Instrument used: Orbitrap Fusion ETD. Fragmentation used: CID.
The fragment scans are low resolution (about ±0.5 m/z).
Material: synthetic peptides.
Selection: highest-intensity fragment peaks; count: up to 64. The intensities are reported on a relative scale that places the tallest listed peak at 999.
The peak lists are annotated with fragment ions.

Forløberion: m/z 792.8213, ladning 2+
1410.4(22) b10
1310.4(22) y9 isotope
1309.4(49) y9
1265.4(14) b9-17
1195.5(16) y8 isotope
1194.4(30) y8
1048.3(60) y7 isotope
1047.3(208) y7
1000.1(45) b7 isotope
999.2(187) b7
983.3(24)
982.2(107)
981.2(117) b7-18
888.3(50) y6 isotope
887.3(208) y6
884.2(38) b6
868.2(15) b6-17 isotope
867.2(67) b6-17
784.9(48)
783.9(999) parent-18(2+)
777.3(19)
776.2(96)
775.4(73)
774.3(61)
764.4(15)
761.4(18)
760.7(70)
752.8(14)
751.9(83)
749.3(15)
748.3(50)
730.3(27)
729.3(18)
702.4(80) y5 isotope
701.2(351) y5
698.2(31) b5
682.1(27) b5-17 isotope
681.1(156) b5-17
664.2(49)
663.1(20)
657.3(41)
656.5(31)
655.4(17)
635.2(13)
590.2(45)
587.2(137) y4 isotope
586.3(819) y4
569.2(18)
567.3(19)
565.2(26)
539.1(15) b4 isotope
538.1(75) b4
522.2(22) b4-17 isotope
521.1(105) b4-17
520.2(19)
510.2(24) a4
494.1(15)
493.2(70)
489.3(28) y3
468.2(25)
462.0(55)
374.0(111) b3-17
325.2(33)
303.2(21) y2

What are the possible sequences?
1. QM[Oxidation]DFC[Carbamidomethyl]WDPWQR, high, 99%

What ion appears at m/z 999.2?
m/z 999.2 is identified as b7, representing the first 7 residues (QMDFCWD), charge 1+.

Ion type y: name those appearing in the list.
y2, y3, y4, y5, y6, y7, y8 and y9.